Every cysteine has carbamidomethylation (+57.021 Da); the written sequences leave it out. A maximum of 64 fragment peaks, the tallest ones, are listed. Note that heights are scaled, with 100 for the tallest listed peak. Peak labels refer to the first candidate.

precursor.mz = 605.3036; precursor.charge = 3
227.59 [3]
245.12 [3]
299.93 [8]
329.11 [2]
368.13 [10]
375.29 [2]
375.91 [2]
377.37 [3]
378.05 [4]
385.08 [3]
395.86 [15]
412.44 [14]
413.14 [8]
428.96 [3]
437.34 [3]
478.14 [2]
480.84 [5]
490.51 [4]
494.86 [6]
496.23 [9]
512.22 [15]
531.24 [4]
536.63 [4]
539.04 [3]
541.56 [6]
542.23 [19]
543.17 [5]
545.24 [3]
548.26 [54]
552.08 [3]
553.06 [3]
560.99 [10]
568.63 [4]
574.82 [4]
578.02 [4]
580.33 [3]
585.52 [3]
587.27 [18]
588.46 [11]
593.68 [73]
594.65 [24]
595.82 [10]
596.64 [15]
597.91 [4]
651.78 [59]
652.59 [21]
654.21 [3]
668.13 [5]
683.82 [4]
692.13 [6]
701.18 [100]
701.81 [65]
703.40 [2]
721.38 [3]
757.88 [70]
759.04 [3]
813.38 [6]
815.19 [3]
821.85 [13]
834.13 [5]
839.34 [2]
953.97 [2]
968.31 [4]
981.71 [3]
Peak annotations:
299.93 b3
412.44 y7^2
413.14 b4
480.84 y8^2
496.23 b10^2
512.22 b5
548.26 y15^3
651.78 y12^2
701.18 y13^2
757.88 y14^2
821.85 y15^2
Proposed peptide: GNQLVDGGIHPNDHVNK
Match confidence: high
Formula: C76H120N26O26 | Theoretical neutral mass: 1812.8867 Da | Mass error: +1.2 ppm | Bonds covered: 6 of 16 | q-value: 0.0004 | From protein: Fumarate hydratase class II (fumC, A0A2T5I976) | Organism: Trichococcus patagoniensis | Precursor neutral mass: 1812.889 Da | Order not shown by the fragments: G1-N2, D6-I9, P11-K17

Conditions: Sample from Trichococcus patagoniensis. Sample conditions: strain: DSM 18806T; material: cells; treatment: growth at 30 °C; extract: French press lysate, in-gel tryptic digest; fraction: gel slice b. Digestion of the proteins employed trypsin. Mass spectrometer: LTQ Orbitrap. Fragmentation method: CID. MS2 resolution: low (0.5 m/z tolerance).